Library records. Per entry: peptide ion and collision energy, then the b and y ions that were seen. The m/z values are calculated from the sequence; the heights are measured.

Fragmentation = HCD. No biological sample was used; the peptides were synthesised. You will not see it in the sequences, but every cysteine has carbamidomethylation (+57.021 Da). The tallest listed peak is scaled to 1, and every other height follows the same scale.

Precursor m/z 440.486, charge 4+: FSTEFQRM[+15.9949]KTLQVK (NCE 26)
147.113 = 0.065 (y1)
235.108 = 0.068 (b2)
244.166 = 0.011 (y4²⁺)
246.181 = 0.019 (y2)
374.240 = 0.010 (y3)
432.248 = 0.047 (y10³⁺)
432.255 = 0.047 (y7²⁺)
475.262 = 0.047 (y11³⁺)
487.324 = 0.022 (y4)
508.945 = 0.507 (y12³⁺)
510.305 = 0.018 (y8²⁺)
537.956 = 1.000 (y13³⁺)
574.334 = 0.043 (y9²⁺)
647.869 = 0.150 (y10²⁺)
712.390 = 0.154 (y11²⁺)
762.914 = 0.015 (y12²⁺)

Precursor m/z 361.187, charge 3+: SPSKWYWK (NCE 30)
147.113 = 0.730 (y1)
185.092 = 0.316 (b2)
248.631 = 0.011 (y3²⁺)
272.124 = 0.011 (b3)
333.192 = 1.000 (y2)
341.671 = 0.009 (y4²⁺)
400.219 = 0.019 (b4)
405.719 = 0.112 (y5²⁺)
449.235 = 0.508 (y6²⁺)
496.255 = 0.562 (y3)
497.761 = 0.219 (y7²⁺)
586.298 = 0.022 (b5)
682.335 = 0.767 (y4)
810.430 = 0.128 (y5)
897.462 = 0.285 (y6)

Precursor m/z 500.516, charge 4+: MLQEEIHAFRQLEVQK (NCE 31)
147.113 = 0.541 (y1)
245.132 = 0.366 (b2)
275.171 = 0.144 (y2)
373.190 = 0.061 (b3)
374.240 = 0.179 (y3)
419.235 = 0.213 (y10³⁺)
450.767 = 0.051 (y7²⁺)
456.930 = 0.175 (y11³⁺)
499.944 = 0.089 (y12³⁺)
503.282 = 0.076 (y4)
542.958 = 0.144 (y13³⁺)
559.819 = 0.640 (y9²⁺)
585.644 = 0.250 (y14³⁺)
616.366 = 0.044 (y5)
618.317 = 0.155 (b15³⁺)
623.339 = 0.405 (y15³⁺)
628.349 = 0.804 (y10²⁺)
684.891 = 0.309 (y11²⁺)
692.346 = 0.035 (b11²⁺)
744.425 = 0.024 (y6)
748.888 = 0.029 (b12²⁺)
749.412 = 0.507 (y12²⁺)
813.409 = 0.047 (b13²⁺)
813.934 = 1.000 (y13²⁺)
877.963 = 0.132 (y14²⁺)
1118.632 = 0.036 (y9)
1255.691 = 0.022 (y10)

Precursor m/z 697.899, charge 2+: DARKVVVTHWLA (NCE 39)
187.071 = 0.081 (b2)
203.139 = 0.157 (y2)
343.172 = 0.203 (b3)
389.218 = 0.035 (y3)
471.267 = 0.105 (b4)
503.793 = 1.000 (b9²⁺)
526.277 = 0.041 (y4)
570.336 = 0.113 (b5)
596.833 = 0.172 (b10²⁺)
653.375 = 0.095 (b11²⁺)
669.404 = 0.237 (b6)
768.473 = 0.216 (b7)
869.520 = 0.275 (b8)
1006.579 = 0.341 (b9)

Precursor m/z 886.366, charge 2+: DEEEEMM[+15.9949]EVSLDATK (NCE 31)
147.113 = 0.148 (y1)
245.077 = 0.727 (b2)
248.160 = 0.216 (y2)
319.198 = 0.252 (y3)
374.119 = 0.441 (b3)
434.225 = 0.344 (y4)
503.162 = 0.217 (b4)
505.247 = 0.028 (y9²⁺)
547.309 = 0.155 (y5)
570.767 = 0.030 (y10²⁺)
632.205 = 0.204 (b5)
634.341 = 1.000 (y6)
733.409 = 0.436 (y7)
763.245 = 0.083 (b6)
862.452 = 0.491 (y8)
910.280 = 0.039 (b7)
1009.487 = 0.456 (y9)
1039.323 = 0.091 (b8)
1138.391 = 0.039 (b9)
1140.527 = 0.518 (y10)
1269.570 = 0.371 (y11)
1398.613 = 0.182 (y12)

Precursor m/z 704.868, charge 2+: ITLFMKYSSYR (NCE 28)
175.119 = 0.181 (y1)
215.139 = 0.368 (b2)
328.223 = 0.137 (b3)
338.182 = 0.030 (y2)
402.206 = 0.053 (y6²⁺)
425.214 = 0.107 (y3)
467.726 = 0.104 (y7²⁺)
475.292 = 0.182 (b4)
512.246 = 0.286 (y4)
541.260 = 0.539 (y8²⁺)
597.802 = 1.000 (y9²⁺)
606.332 = 0.094 (b5)
648.326 = 0.919 (y10²⁺)
675.310 = 0.890 (y5)
734.427 = 0.049 (b6)
803.405 = 0.790 (y6)
897.490 = 0.071 (b7)
934.445 = 0.885 (y7)
1081.514 = 0.741 (y8)
1194.598 = 0.414 (y9)
1295.645 = 0.077 (y10)

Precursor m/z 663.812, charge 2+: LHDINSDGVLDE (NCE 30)
148.060 = 0.409 (y1)
251.150 = 0.139 (b2)
263.087 = 1.000 (y2)
340.672 = 0.009 (b6²⁺)
366.177 = 0.208 (b3)
376.171 = 0.229 (y3)
398.185 = 0.018 (b7²⁺)
426.696 = 0.073 (b8²⁺)
475.240 = 0.010 (y4)
476.230 = 0.046 (b9²⁺)
479.261 = 0.171 (b4)
593.304 = 0.149 (b5)
680.336 = 0.080 (b6)
795.363 = 0.112 (b7)
852.385 = 0.546 (b8)
951.453 = 0.864 (b9)
1064.537 = 0.230 (b10)
1179.564 = 0.062 (b11)

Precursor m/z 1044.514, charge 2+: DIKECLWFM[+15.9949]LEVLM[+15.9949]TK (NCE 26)
248.160 = 0.133 (y2)
395.196 = 0.364 (y3)
486.256 = 0.328 (b4)
508.280 = 0.495 (y4)
607.348 = 0.138 (y5)
646.286 = 0.163 (b5)
759.371 = 0.414 (b6)
849.475 = 0.162 (y7)
930.459 = 1.000 (y14²⁺)
945.450 = 0.374 (b7)
987.001 = 0.387 (y15²⁺)
996.510 = 0.169 (y8)
1143.579 = 0.391 (y9)
1602.773 = 0.152 (y12)

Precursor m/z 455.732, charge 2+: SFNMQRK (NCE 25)
147.113 = 0.378 (y1)
235.108 = 0.357 (b2)
303.214 = 0.043 (y2)
338.682 = 0.396 (y5²⁺)
349.151 = 0.054 (b3)
412.216 = 0.330 (y6²⁺)
431.272 = 0.182 (y3)
562.313 = 0.230 (y4)
676.356 = 1.000 (y5)
764.351 = 0.121 (b6)

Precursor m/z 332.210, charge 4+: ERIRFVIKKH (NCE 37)
156.077 = 0.916 (y1)
206.637 = 0.003 (y3²⁺)
278.172 = 1.000 (b4²⁺)
284.172 = 0.084 (y2)
286.151 = 0.047 (b2)
351.706 = 0.310 (b5²⁺)
399.235 = 0.019 (b3)
401.240 = 0.122 (b6²⁺)
412.267 = 0.059 (y3)
457.782 = 0.014 (b7²⁺)
521.830 = 0.013 (b8²⁺)
525.351 = 0.009 (y4)
555.336 = 0.028 (b4)
702.405 = 0.022 (b5)
801.473 = 0.017 (b6)

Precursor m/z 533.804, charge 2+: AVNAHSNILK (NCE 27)
147.113 = 0.411 (y1)
171.113 = 0.270 (b2)
260.197 = 0.210 (y2)
285.156 = 0.255 (b3)
347.667 = 0.025 (b7²⁺)
373.281 = 0.024 (y3)
391.730 = 0.077 (y7²⁺)
404.209 = 0.052 (b8²⁺)
448.751 = 1.000 (y8²⁺)
487.324 = 0.039 (y4)
493.252 = 0.119 (b5)
498.285 = 0.229 (y9²⁺)
574.356 = 0.295 (y5)
580.284 = 0.056 (b6)
694.327 = 0.161 (b7)
711.415 = 0.516 (y6)
782.452 = 0.305 (y7)
807.411 = 0.532 (b8)
896.495 = 0.758 (y8)
920.495 = 0.358 (b9)

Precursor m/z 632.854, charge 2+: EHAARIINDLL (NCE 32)
132.102 = 0.131 (y1)
245.186 = 0.135 (y2)
267.109 = 0.491 (b2)
283.146 = 0.019 (b5²⁺)
338.146 = 0.128 (b3)
339.688 = 0.028 (b6²⁺)
396.230 = 0.047 (b7²⁺)
409.183 = 0.012 (b4)
453.251 = 0.059 (b8²⁺)
510.765 = 1.000 (b9²⁺)
565.284 = 0.056 (b5)
567.307 = 0.126 (b10²⁺)
568.333 = 0.089 (y10²⁺)
678.368 = 0.057 (b6)
791.452 = 0.111 (b7)
856.525 = 0.048 (y7)
905.495 = 0.080 (b8)
927.562 = 0.177 (y8)
998.599 = 0.556 (y9)
1020.522 = 0.724 (b9)
1133.606 = 0.097 (b10)

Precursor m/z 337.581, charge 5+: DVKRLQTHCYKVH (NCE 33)
156.077 = 1.000 (y1)
215.103 = 0.009 (b2)
255.145 = 0.182 (y2)
273.655 = 0.016 (y4²⁺)
281.803 = 0.029 (y6³⁺)
343.198 = 0.012 (b3)
353.671 = 0.076 (y5²⁺)
383.240 = 0.105 (y3)
422.200 = 0.087 (y6²⁺)
447.900 = 0.039 (y10³⁺)
472.724 = 0.035 (y7²⁺)
489.778 = 0.036 (b8²⁺)
490.598 = 0.049 (y11³⁺)
499.299 = 0.015 (b4)
546.303 = 0.054 (y4)
706.334 = 0.056 (y5)

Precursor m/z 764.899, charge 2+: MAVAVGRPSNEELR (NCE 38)
175.119 = 0.872 (y1)
203.085 = 0.754 (b2)
288.203 = 1.000 (y2)
302.153 = 0.531 (b3)
373.190 = 0.344 (b4)
417.246 = 0.142 (y3)
660.331 = 0.098 (y5)
685.381 = 0.190 (b7)
747.363 = 0.115 (y6)
844.416 = 0.609 (y7)
1057.538 = 0.143 (y9)
1112.552 = 0.171 (b11)
1241.594 = 0.491 (b12)
1326.712 = 0.187 (y12)